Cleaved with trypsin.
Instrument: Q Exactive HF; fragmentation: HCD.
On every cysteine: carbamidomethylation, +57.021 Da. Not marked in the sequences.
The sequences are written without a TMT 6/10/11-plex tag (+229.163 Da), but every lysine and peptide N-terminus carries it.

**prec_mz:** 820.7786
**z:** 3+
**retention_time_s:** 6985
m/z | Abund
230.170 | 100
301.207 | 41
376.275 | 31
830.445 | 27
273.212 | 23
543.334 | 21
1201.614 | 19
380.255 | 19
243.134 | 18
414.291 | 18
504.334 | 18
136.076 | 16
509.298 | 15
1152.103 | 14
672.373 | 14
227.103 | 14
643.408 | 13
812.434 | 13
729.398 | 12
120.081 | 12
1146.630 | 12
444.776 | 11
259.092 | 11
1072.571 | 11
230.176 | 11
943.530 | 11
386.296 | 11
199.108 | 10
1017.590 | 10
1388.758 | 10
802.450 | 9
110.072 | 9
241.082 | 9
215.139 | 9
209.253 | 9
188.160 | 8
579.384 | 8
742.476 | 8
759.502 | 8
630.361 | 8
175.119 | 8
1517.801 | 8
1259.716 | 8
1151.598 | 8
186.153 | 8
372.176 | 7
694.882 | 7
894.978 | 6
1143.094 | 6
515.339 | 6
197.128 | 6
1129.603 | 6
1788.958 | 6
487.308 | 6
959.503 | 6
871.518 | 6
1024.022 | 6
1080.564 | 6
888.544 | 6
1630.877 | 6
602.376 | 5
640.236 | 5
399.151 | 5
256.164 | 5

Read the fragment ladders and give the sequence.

The uncharged mass of the precursor at m/z 820.7786 (3+) is 2459.314 Da.

Reading the y ions from the C-terminus, with water plus a proton (19.018) as the start:
y1 376.275: +357.257 = K(+229.16)
y2 504.334: +128.059 = Q
y4 759.502: +255.168 = perhaps R + V (order unknown)
y5 888.544: +129.042 = E
y6 1017.590: +129.046 = E
y7 1146.630: +129.040 = E
y8 1259.716: +113.086 = L/I
y9 1388.758: +129.042 = E
y10 1517.801: +129.043 = E
y11 1630.877: +113.076 = L/I
y13 1788.958: +158.081 = perhaps A + S, or G + T (order unknown)
Taking the last y ion from MH+ leaves 671.36 = an unassigned stretch

We read the b series from the N-terminus, starting from a proton (1.007):
b1 301.207: +300.200 = A with the terminal +229.16
b2 414.291: +113.084 = L/I
b3 543.334: +129.043 = E
b4 672.373: +129.039 = E
b5 729.398: +57.025 = G
b6 830.445: +101.047 = T
b7 943.530: +113.085 = L/I
b8 1072.571: +129.041 = E
b9 1201.614: +129.043 = E

Result: ALEEGTLEELEEE(255.168 Da)QK, incomplete where a mass is shown. Leu and Ile weigh the same, so both are written L.

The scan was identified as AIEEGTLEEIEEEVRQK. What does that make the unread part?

255.168: VR, 255.170 by calculation
Its calculated mass is 2459.316 Da, and the precursor gives 2459.314.

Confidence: 0.99
Identified fragments: 197.128: TL-H2O internal, 215.139: TL internal, 230.170: cleaved tag, 241.082: EE-H2O internal, 243.134: IE internal, 259.092: EE internal, 273.212: a1, 301.207: b1, 372.176: IEE internal, 376.275: y1, 380.255: y4^2, 386.296: a2, 414.291: b2, 444.776: y5^2, 487.308: y2-NH3, 504.334: y2, 509.298: y6^2, 515.339: a3, 543.334: b3, 630.361: y8^2, 643.408: y3-NH3, 672.373: b4, 694.882: y9^2, 729.398: b5, 742.476: y4-NH3, 759.502: y4, 802.450: a6, 812.434: b6-H2O, 830.445: b6, 871.518: y5-NH3, 888.544: y5, 894.978: y13^2, 943.530: b7, 959.503: y14^2, 1017.590: y6, 1024.022: y15^2, 1072.571: b8, 1080.564: y16^2, 1129.603: y7-NH3, 1146.630: y7, 1201.614: b9, 1259.716: y8, 1388.758: y9, 1517.801: y10, 1630.877: y11, 1788.958: y13